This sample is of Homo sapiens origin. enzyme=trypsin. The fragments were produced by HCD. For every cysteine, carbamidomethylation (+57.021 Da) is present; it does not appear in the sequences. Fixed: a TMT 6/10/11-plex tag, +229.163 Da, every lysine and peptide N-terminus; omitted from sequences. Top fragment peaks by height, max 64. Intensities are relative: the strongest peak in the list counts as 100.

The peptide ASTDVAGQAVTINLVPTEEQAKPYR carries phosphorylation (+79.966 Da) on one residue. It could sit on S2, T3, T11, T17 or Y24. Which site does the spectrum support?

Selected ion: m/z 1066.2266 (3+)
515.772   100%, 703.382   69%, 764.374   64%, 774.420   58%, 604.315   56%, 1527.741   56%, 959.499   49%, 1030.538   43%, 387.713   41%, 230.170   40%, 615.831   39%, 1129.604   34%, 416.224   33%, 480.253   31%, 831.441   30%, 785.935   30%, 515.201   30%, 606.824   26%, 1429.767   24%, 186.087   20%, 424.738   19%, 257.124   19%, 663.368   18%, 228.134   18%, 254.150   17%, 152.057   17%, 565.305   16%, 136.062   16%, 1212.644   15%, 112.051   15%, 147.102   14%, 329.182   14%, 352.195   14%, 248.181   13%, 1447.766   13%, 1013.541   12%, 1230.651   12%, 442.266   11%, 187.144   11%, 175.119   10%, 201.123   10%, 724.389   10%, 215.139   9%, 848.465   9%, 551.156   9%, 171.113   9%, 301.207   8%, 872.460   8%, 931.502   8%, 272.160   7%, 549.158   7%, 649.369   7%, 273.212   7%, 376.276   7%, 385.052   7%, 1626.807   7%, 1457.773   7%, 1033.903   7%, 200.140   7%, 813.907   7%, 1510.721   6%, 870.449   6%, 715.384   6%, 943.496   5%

The answer is Y24, corresponding to ASTDVAGQAVTINLVPTEEQAKPY(+79.97)R. Judged by y3 at 515.201, y4 at 872.460 and y5 at 943.496, the fit is to Y24 and not to T17. Evidence: y3 at 515.201, y10^2 at 764.374 and y10 at 1527.741. Fits Y24. Does not fit T11. The evidence from b5 at 703.382, y10^2 at 764.374 and b6 at 774.420 fits Y24 and not T3.

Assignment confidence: 99%
Fragment matches: {"171.11": "int(VA)", "175.12": "y1", "186.09": "int(GQ)", "187.14": "int(TI-CO)", "200.14": "int(IN-CO)", "201.12": "int(VT)", "215.14": "int(TI)", "228.13": "int(IN)", "230.17": "cleaved tag", "254.15": "int(AVT-H2O)", "257.12": "int(AGQ)", "272.16": "int(AVT)", "273.21": "a1", "301.21": "b1", "329.18": "int(TIN)", "442.27": "int(TINL)", "515.20": "y3", "604.32": "b4", "703.38": "b5", "764.37": "y10^2", "774.42": "b6", "813.91": "y11^2", "831.44": "b7", "870.45": "y12^2", "872.46": "y4", "931.50": "a8", "943.50": "y5", "959.50": "b8", "1030.54": "b9", "1129.60": "b10", "1212.64": "b11-H2O", "1230.65": "b11", "1457.77": "b13", "1510.72": "y10-NH3", "1527.74": "y10", "1626.81": "y11"}